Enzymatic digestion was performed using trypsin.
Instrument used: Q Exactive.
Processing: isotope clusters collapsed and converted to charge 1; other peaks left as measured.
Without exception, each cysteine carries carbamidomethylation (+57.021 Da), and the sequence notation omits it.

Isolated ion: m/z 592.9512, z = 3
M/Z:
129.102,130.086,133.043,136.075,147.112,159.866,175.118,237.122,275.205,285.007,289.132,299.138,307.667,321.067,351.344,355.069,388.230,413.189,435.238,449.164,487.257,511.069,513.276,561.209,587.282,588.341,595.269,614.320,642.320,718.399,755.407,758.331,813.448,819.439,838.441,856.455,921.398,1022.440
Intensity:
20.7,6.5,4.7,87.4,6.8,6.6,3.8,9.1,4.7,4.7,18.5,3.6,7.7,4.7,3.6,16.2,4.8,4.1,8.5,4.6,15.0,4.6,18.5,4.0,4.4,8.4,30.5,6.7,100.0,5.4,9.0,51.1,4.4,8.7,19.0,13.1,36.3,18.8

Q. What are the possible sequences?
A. LRENELTYYCCKK
ID confidence: 99%

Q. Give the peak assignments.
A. 147.112 y1 +K | 275.205 y2 +K | 435.238 y3 +C | 595.269 y4 +C | 758.331 y5 +Y | 921.398 y6 +Y | 1022.440 y7 +T | 513.276 b4 | 642.320 b5 +E | 755.407 b6 +L | 856.455 b7 +T | 129.102 y1-H2O | 130.086 y1-NH3 | 838.441 b7-H2O | 614.320 a5 | 289.132 int(CK) | 321.067 int(CC) | 449.164 int(CCK) | 133.043 Imm-C(cam) | 136.075 Imm-Y